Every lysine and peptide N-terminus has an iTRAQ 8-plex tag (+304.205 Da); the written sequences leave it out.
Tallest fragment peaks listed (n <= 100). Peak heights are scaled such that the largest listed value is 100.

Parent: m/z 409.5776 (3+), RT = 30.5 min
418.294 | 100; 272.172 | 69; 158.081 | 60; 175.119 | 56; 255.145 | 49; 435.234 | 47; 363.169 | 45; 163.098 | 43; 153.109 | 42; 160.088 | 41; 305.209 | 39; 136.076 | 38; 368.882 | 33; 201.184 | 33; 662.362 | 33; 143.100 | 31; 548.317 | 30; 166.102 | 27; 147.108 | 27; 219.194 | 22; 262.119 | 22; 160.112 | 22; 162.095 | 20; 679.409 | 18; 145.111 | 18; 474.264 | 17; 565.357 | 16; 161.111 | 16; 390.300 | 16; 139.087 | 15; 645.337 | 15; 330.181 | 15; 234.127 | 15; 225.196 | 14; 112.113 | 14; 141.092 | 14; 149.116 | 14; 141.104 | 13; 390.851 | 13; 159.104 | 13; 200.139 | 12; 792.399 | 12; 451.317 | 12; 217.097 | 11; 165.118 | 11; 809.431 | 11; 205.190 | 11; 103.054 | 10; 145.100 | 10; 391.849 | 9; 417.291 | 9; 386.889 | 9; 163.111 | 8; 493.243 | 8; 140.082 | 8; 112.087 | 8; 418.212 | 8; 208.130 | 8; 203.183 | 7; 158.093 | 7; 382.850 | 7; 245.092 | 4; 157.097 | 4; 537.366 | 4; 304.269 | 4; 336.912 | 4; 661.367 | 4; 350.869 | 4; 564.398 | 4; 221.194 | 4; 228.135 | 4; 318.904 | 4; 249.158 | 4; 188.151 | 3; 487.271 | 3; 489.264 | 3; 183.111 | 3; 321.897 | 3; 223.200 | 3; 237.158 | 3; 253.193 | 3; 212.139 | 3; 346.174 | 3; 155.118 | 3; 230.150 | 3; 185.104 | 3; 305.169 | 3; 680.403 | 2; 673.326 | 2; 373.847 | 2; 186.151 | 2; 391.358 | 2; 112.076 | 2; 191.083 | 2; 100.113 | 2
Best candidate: IFNLYPR
Est. probability: 0.99
Formula: C52[13C]7H91N14[15N]O13
Cleavages seen: 6 of 6
Precursor neutral mass: 1225.711 Da
Residues the ladder does not order: none
Identified fragments:
* 418.294 = b1
* 272.172 = y2
* 175.119 = y1
* 255.145 = y2-NH3
* 435.234 = y3
* 136.076 = immonium Y
* 662.362 = y5
* 548.317 = y4
* 679.409 = b3
* 390.300 = a1
* 645.337 = y5-NH3
* 792.399 = y6-NH3
* 809.431 = y6
* 112.087 = immonium R-NH3
* 418.212 = y3-NH3
* 158.093 = y1-NH3
* 537.366 = a2

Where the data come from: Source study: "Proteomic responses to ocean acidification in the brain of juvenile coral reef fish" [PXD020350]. Material from Acanthochromis polyacanthus was analysed. Conditions of this sample: material: whole brain; time: juvenile, 5 weeks old; extract: protein, tryptic peptides, SCX fractionated; mixed channels: control and elevated CO2 (short-term, long-term, inter-generational) for sensitive and tolerant parental phenotypes. The peptides result from digestion with trypsin. Run on Q Exactive HF.